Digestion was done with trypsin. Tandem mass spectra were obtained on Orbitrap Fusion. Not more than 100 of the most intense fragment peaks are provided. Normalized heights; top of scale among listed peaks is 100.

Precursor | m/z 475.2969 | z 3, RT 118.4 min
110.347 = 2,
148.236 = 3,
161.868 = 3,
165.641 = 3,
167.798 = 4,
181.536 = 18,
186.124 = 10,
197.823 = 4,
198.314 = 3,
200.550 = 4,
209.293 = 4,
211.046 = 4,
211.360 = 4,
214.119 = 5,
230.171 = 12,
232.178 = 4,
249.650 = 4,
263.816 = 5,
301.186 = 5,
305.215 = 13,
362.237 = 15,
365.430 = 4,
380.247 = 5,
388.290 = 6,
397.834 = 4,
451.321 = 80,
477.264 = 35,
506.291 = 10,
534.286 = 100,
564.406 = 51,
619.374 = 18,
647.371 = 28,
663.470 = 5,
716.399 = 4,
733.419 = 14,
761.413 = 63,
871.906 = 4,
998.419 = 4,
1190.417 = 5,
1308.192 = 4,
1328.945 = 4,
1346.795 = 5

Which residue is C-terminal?
K, lysine.

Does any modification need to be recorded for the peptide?
Yes - a TMTpro tag on the N-terminus, deamidation on N2 and a TMTpro tag on K8.

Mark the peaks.
534.286	b3
451.321	y1
761.413	b5
564.406	y2
477.264	b2
647.371	b4
619.374	a4
362.237	b1
733.419	a5
305.215	intact tag
186.124	internal NV-CO
506.291	a3
214.119	internal NV
663.470	y3

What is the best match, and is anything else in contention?
(tmtpro)-GN(deam)GINVLK(tmtpro) (near certain)

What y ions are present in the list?
y1, y2 and y3.

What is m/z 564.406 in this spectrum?
Peak at m/z 564.406, assigned y2: the last 2 residues (LK), charge 1+.

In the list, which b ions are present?
b1, b2, b3, b4 and b5.